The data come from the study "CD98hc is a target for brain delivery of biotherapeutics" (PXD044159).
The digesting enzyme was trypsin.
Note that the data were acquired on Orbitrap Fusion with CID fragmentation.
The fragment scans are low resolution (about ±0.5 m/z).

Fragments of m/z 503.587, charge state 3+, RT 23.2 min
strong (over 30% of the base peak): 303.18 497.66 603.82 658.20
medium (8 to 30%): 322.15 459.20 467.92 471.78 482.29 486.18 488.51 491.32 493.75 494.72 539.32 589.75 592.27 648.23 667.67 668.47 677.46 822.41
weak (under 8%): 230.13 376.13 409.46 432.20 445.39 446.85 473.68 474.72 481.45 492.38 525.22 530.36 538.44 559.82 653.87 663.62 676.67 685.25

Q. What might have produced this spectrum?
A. {"[+229.1629]-RWASMSEEQR": 0.99}

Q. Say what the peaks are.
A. 303.18 = y2 | 322.15 = b3(2+) | 432.20 = y3 | 497.66 = prec-18(3+) | 530.36 = b7-18(2+) | 539.32 = b7(2+) | 603.82 = b8(2+) | 648.23 = y5 | 667.67 = b9(2+)

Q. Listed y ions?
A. y2, y3 and y5.

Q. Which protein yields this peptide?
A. Tyrosine-protein kinase BAZ1B (BAZ1B, Q9UIG0), residues 534 to 543.

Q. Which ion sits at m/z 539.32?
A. m/z 539.32 is assigned as b7(2+), that is, the first 7 residues (RWASMSE), charge 2+.

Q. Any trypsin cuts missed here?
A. 1, namely after R1.